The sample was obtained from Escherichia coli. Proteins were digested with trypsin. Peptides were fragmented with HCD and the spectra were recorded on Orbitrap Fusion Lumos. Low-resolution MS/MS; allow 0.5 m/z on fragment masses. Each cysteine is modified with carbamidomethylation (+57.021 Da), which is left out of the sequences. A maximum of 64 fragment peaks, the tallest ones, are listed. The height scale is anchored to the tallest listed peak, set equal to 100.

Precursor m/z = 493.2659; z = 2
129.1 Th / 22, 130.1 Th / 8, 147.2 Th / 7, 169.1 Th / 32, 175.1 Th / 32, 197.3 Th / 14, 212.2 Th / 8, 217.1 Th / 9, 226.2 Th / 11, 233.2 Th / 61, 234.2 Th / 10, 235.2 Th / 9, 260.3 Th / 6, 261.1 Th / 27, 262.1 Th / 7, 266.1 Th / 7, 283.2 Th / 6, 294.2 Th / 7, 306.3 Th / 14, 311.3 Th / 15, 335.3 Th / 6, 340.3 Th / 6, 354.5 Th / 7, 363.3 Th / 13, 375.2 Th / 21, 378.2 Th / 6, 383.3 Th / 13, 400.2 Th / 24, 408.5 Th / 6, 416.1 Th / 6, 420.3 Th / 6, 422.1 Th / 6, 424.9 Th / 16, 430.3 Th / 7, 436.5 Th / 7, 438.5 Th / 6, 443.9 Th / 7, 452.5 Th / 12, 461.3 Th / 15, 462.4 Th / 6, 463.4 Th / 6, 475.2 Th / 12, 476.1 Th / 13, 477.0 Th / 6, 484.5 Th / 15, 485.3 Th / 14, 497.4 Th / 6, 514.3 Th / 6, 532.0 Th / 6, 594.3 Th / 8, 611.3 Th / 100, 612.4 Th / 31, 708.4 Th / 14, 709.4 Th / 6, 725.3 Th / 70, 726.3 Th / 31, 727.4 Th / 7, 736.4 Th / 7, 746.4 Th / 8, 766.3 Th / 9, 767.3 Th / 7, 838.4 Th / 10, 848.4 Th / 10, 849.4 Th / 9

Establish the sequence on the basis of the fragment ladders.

The precursor, m/z 493.2659 with charge state 2+, has neutral mass 984.517 Da.

y ions read from the C-terminal end; the starting point is water plus a proton (19.018):
y1 175.1: +156.1 = R
y3 400.2: +225.1 = a gap consistent with K/Q + P
y4 514.3: +114.1 = N
y5 611.3: +97.0 = P
y6 725.3: +114.0 = N
y7 838.4: +113.1 = L/I
Gap from the last y ion to MH+: 147.1 = perhaps F, or M(+15.99)

We read the b series from the N-terminus, starting from a proton (1.007):
b2 261.1: +260.1 = a gap consistent with E + M, or F + L/I, or L/I + M(+15.99), or P + Y
b3 375.2: +114.1 = N

From these steps alone: <gap 147.1>LNPN<gap 225.1>R. Read L as L or I.

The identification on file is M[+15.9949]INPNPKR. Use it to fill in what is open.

- M[+15.9949]: calculated 147.035, observed 147.1
- PK: calculated 225.148, observed 225.1
The whole peptide comes to 984.517 Da, against 984.517 measured.

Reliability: firm
Fragment matches:
175.1  y1 +R
400.2  y3 +PK
514.3  y4 +N
611.3  y5 +P
306.3  y5^2+
725.3  y6 +N
363.3  y6^2+
838.4  y7 +I
261.1  b2 +M[+15.9949]I
375.2  b3 +N
383.3  y3-17
497.4  y4-17
594.3  y5-17
708.4  y6-17
233.2  a2
484.5  prec-18^2+
612.4  y5 M+1
709.4  y6-17 M+1
726.3  y6 M+1